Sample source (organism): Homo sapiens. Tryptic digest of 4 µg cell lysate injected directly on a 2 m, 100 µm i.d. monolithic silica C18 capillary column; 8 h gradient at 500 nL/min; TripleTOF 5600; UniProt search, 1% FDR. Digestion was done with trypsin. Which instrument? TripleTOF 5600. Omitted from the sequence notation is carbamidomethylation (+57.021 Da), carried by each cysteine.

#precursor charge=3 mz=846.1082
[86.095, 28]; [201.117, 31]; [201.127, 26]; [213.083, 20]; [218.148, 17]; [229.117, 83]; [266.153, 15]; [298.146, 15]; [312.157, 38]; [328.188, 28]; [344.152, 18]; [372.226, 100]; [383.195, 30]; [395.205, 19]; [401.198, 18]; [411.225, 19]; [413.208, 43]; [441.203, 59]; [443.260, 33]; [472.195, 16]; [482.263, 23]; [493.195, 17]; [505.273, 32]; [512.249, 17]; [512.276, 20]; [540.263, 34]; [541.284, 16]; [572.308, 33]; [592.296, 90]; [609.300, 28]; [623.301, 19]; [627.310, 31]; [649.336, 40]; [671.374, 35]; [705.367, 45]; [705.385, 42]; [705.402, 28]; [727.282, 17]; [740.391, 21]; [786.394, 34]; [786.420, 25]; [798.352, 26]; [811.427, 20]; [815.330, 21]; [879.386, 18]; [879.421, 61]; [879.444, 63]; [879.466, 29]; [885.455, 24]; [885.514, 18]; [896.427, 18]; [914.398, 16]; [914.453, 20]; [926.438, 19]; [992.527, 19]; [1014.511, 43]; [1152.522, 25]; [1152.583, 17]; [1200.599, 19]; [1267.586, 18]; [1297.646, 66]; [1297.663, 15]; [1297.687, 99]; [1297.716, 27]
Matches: {"VEVTAPDVEVSLPSVEVDVEAPGAK": 0.99}
Modified residues: none; Theoretical neutral mass: 2535.2956 Da; Intensity explained: 43%; From protein: Protein AHNAK2 (AHNAK2, Q8IVF2); Taxon: Homo sapiens; Observed mass: 2535.303 Da
Identified fragments: 218.148: y2 | 372.226: y4 | 443.260: y5 | 572.308: y6 | 671.374: y7 | 786.394: y8 | 885.455: y9 | 1014.511: y10 | 1200.599: y12 | 1297.663: y13 | 649.336: y13^2 | 229.117: b2 | 328.188: b3 | 811.427: b8 | 592.296: y12-17^2 | 740.391: y15-18^2 | 411.225: b4-18 | 482.263: b5-18 | 201.127: a2 | 312.157: int(PDV) | 383.195: int(APDV) | 512.276: int(PSVEV) | 540.263: int(PDVEV) | 86.095: immonium L/I